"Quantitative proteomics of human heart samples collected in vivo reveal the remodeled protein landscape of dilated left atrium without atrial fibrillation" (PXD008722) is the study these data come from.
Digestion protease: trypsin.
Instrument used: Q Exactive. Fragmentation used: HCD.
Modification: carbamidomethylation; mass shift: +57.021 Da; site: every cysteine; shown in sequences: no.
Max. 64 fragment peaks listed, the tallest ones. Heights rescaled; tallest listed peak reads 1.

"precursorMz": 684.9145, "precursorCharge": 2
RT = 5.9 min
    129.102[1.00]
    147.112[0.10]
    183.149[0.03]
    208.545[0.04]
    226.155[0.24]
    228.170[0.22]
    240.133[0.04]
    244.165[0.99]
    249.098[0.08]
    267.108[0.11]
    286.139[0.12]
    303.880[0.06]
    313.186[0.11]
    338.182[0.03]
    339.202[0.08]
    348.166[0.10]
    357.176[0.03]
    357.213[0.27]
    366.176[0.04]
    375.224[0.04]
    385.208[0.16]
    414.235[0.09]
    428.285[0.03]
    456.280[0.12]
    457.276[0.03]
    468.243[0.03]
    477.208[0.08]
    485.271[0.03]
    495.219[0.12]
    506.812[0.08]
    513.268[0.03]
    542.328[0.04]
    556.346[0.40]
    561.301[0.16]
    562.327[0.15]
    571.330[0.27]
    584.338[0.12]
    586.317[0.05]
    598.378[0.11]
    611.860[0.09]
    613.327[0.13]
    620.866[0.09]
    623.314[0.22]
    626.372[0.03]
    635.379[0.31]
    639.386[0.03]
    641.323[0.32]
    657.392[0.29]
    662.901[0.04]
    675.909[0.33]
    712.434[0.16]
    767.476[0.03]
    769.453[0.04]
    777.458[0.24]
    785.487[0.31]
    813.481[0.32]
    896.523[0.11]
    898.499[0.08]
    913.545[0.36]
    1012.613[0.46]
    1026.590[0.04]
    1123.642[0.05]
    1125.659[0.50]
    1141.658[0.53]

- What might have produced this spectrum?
  VKEVQKTPSKPK, 99%

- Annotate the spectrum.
    129.10 y1-H2O
  147.11 y1
  226.16 y2-H2O
  228.17 b2
  244.17 y2
  286.14 int TPS
  313.19 int PSK
  339.20 b3-H2O
  357.18 int EVQ
  357.21 b3
  414.24 int KTPS
  428.29 a4
  456.28 b4
  457.28 y8++
  485.27 int KEVQ
  506.81 y9++
  556.35 y5
  562.33 y10-H2O++
  571.33 y10++
  584.34 b5
  611.86 b11++
  626.37 y11-H2O++
  635.38 y11++
  639.39 y6-H2O
  657.39 y6
  675.91 parent-H2O++
  712.43 b6
  767.48 y7-H2O
  785.49 y7
  813.48 b7
  896.52 y8-NH3
  913.55 y8
  1012.61 y9
  1123.64 y10-H2O
  1125.66 b10
  1141.66 y10

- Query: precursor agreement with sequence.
  Compared with the calculated m/z (684.9141), the error amounts to +0.6 ppm.

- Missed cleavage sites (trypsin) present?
  2, namely after K2 and K6.